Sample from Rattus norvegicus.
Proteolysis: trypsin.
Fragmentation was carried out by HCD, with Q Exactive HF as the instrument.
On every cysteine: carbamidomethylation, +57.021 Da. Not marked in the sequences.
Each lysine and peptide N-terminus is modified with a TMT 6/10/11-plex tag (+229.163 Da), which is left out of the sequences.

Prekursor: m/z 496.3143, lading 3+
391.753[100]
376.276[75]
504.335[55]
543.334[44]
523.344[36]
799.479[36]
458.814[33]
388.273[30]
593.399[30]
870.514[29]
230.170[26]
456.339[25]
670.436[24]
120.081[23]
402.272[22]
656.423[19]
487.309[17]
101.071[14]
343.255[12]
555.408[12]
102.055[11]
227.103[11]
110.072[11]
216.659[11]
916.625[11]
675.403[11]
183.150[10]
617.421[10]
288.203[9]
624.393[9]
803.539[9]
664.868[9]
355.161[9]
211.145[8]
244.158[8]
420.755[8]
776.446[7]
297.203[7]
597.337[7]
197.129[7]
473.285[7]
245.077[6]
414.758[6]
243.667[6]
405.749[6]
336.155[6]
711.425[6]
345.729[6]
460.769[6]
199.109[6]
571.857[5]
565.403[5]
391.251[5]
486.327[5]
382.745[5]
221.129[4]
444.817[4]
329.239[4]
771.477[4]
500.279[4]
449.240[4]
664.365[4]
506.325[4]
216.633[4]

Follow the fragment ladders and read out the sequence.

Precursor m/z 496.3143 at 3+ works out to 1485.921 Da neutral mass.

The y-ion series, read from the C-terminus, with a start of 19.018 (water plus a proton):
y1 376.276: +357.258 = K(+229.16)
y2 504.335: +128.059 = Q
y3 617.421: +113.086 = L/I
Remaining mass between the last y ion and MH+: 869.51 = unidentified residues

Series: b; read from: N-terminus; start: a proton (1.007):
b1 343.255: +342.248 = L/I with the terminal +229.16
b2 456.339: +113.084 = L/I
b3 555.408: +99.069 = V
b4 670.436: +115.028 = D
b5 799.479: +129.043 = E
b6 870.514: +71.035 = A
MH+ less water exceeds the last b ion by 598.40, corresponding to unidentified residues

With a calculated mass of 1485.917 Da, LLVDEAIQK is the matched peptide. These steps cannot tell L from I.

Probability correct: 99%
Peaks accounted for: y1 = 376.276, y2 = 504.335, y3 = 617.421, b1 = 343.255, b2 = 456.339, b3 = 555.408, b4 = 670.436, b5 = 799.479, b6 = 870.514, y2-H2O = 486.327, y2-NH3 = 487.309, y2-NH3²⁺ = 244.158, Q immonium = 101.071, E immonium = 102.055, whole tag = 230.170
Likely also present: LLHPIIPEQSTFK (4+), giving y2 = 523.344, b3 = 593.399, y3 = 624.393, y4 = 711.425, b5 = 803.539, b6 = 916.625